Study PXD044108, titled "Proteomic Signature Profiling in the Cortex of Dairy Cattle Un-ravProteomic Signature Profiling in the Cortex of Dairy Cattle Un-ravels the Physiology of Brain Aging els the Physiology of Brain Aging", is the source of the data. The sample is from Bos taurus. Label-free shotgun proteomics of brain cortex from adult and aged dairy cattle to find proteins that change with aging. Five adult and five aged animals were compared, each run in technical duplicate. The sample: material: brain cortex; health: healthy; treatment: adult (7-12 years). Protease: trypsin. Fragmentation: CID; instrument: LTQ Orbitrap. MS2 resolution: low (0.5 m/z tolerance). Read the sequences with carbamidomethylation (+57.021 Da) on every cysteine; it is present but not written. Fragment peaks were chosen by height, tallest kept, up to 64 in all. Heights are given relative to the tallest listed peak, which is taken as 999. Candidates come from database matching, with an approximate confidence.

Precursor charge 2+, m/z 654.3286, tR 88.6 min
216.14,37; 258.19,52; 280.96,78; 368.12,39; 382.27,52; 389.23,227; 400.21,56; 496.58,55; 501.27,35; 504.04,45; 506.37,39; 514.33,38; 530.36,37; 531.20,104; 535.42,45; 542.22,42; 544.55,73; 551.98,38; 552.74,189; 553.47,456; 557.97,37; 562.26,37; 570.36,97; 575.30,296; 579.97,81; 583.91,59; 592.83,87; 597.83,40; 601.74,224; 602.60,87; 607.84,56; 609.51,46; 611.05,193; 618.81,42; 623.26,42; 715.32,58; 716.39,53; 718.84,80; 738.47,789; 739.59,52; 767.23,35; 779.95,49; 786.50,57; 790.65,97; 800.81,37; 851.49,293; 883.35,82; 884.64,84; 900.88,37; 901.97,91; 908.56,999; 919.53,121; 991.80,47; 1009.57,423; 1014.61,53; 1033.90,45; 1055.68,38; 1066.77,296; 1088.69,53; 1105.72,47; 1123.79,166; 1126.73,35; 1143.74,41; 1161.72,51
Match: SPNTGLYAN(+0.98)LEK (confident, 99%)
PTMs: deamidation on N9; Molecular formula: C57H90N14O21; Calculated monoisotopic mass: 1306.6405 Da; Bonds covered: 9 of 11; Protein: NAD-dependent protein deacetylase sirtuin-2 (SIRT2, F6QK60); Order not shown by the fragments: A8-N9, L10-E11
Assigned peaks: 258.19 is y2-H2O | 382.27 is b4-H2O | 389.23 is y3 | 400.21 is b4 | 570.36 is b6 | 575.30 is y5 | 611.05 is y11++ | 715.32 is b7-H2O | 738.47 is y6 | 739.59 is y6 iso1 | 786.50 is b8-H2O | 851.49 is y7 | 908.56 is y8 | 919.53 is b9 | 1009.57 is y9 | 1014.61 is b10-H2O | 1123.79 is y10 | 1143.74 is b11-H2O | 1161.72 is b11